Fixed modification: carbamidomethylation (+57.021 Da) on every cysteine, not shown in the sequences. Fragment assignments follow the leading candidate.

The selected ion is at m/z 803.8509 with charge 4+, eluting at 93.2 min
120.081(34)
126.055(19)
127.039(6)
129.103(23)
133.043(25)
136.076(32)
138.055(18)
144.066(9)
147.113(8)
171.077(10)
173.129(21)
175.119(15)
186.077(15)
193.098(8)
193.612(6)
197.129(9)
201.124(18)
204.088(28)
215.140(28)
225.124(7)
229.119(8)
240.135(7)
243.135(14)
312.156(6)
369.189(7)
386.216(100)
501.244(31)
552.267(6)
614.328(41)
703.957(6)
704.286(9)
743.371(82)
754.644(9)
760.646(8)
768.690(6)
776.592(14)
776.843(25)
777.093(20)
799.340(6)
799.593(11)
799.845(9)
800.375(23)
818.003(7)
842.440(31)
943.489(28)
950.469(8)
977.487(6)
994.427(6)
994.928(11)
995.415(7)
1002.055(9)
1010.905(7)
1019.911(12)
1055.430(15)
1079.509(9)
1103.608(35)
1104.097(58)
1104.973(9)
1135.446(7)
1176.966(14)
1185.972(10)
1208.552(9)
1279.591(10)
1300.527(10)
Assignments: 386.216 y(3)+, 743.371 y(6)+, 614.328 y(5)+, 120.081 immonium F, 842.440 y(7)+, 501.244 y(4)+, 215.140 a(2)+, 943.489 y(8)+, 133.043 immonium C(cam), 173.129 int(TV-CO), 201.124 int(TV), 175.119 y(1)+, 1055.430 b(18)++, 1176.966 b(20)-H2O++, 243.135 b(2)+, 1019.911 b(17)++, 799.593 p-NH3++++, 1185.972 b(20)++, 799.845 p-NH3++++ M+1, 704.286 b(18)+++ M+1, 229.119 int(VE), 1135.446 b(19)++, 369.189 y(3)-NH3+, 1010.905 b(17)-H2O++, 225.124 b(2)-H2O+, 703.957 b(18)+++, 193.612 y(3)++, 799.340 p-H2O++++, 552.267 y(9)++
Candidate sequences:
1. ELFCNGKPDCKDESDENACTVELDPNR 90%
PTMs: only the fixed ones | Formula: C129H202N38O52S3 | Calculated mass: 3211.3492 Da | Mass error: +7.9 ppm | Matched intensity: 55% | Bonds covered: 10 of 26 | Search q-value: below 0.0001 | From protein: Chitin deacetylase 1 (732885, Q1HQA6) | Position in protein: 139-165 | Protein's organism: Bombyx mori

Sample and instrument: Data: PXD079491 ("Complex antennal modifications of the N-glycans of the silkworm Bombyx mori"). Taxon: Bombyx mori. The sample: extract: HILIC glycopeptide enrichment, trypsin in-solution digest. The digestion used trypsin. Spectra were acquired by HCD fragmentation; the instrument was Q Exactive HF.